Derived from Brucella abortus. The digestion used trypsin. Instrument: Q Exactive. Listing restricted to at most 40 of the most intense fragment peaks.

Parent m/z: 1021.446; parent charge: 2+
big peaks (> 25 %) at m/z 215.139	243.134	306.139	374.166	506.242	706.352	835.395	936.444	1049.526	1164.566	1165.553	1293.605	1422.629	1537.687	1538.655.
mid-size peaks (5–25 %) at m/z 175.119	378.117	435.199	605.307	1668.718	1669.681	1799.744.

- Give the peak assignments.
  175.119 y1, 215.139 a2, 243.134 b2, 378.117 int(MMD), 435.199 y3, 506.242 y4, 605.307 y5, 706.352 y6, 835.395 y7, 936.444 y8, 1049.526 y9, 1164.566 y10, 1293.605 y11, 1422.629 y12, 1537.687 y13, 1668.718 y14, 1799.744 y15

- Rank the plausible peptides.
  1. LEMMDEEDLTETVAEMR	0.99

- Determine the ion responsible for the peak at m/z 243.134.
  m/z 243.134 represents b2, namely the first 2 residues (LE), charge 1+.

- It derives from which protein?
  Protein translocase subunit SecA (secA, Q57AV4), residues 660 to 676.

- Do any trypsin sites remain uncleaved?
  There are none.

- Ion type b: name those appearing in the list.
  b2.